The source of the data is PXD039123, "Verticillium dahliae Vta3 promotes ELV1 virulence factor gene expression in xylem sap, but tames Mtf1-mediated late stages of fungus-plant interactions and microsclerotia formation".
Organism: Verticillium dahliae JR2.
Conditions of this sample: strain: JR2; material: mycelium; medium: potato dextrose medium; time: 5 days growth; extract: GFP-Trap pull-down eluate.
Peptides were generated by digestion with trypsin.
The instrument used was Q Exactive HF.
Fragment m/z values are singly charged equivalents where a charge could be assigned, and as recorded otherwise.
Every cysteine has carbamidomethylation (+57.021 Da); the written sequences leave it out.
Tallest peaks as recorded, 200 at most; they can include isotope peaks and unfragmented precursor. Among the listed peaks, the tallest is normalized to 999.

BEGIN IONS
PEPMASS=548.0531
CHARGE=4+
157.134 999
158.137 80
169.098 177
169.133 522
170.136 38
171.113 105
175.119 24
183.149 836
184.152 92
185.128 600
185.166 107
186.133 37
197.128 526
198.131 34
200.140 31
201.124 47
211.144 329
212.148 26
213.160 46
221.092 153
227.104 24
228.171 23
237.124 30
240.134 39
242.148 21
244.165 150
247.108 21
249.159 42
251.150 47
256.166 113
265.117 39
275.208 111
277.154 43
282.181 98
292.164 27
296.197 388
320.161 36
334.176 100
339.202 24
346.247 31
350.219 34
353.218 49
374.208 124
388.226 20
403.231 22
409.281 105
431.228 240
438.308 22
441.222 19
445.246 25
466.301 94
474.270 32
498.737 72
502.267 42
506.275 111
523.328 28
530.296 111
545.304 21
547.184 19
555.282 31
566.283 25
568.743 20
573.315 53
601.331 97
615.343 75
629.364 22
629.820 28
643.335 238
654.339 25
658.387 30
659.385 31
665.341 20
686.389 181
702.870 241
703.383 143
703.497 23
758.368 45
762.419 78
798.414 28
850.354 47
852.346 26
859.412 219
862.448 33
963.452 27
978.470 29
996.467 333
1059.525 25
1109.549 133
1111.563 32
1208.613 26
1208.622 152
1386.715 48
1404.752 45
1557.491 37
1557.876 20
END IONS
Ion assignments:
y2: 275.208
y3: 346.247
y4: 506.275
y5: 643.335
y6: 758.368
y7: 859.412
y8: 996.467
y8^2: 498.737
y9: 1109.549
y9^2: 555.282
y10: 1208.622
y11^2: 654.339
y12: 1404.752
y12^2: 702.870
y15^2: 862.448
y19^4: 530.296
b2: 185.128
b3: 256.166
b4: 353.218
b5: 466.301
b6: 629.364
b7: 686.389
y8-H2O: 978.470
y12-H2O: 1386.715
a2: 157.134
a3: 228.171
a5: 438.308
AP internal: 169.098
VP-CO internal: 169.133
PI-CO internal: 183.149
VL-CO internal: 185.166
VP internal: 197.128
AK internal: 200.140
PI internal: 211.144
VL internal: 213.160
YG internal: 221.092
IY-CO internal: 249.159
LH internal: 251.150
IY internal: 277.154
IAP internal: 282.181
VPV internal: 296.197
YGV internal: 320.161
IYG internal: 334.176
VLH internal: 350.219
PIY internal: 374.208
PVVL internal: 409.281
PIYG internal: 431.228
APIY internal: 445.246
a2+i: 158.137
VP-CO internal+i: 170.136
PI-CO internal+i: 184.152
b2+i: 186.133
VP internal+i: 198.131
PI internal+i: 212.148
Leading candidate: AIAPIYGVPVVLHTDHCAKK, secure, 99%
Modified residues: only the fixed ones
Formula: C100H161N27O26S
Monoisotopic mass: 2188.1827 Da
Explained intensity: 84%
Bonds covered: 18 of 19
Observed mass: 2188.183 Da
Residues the ladder does not order: none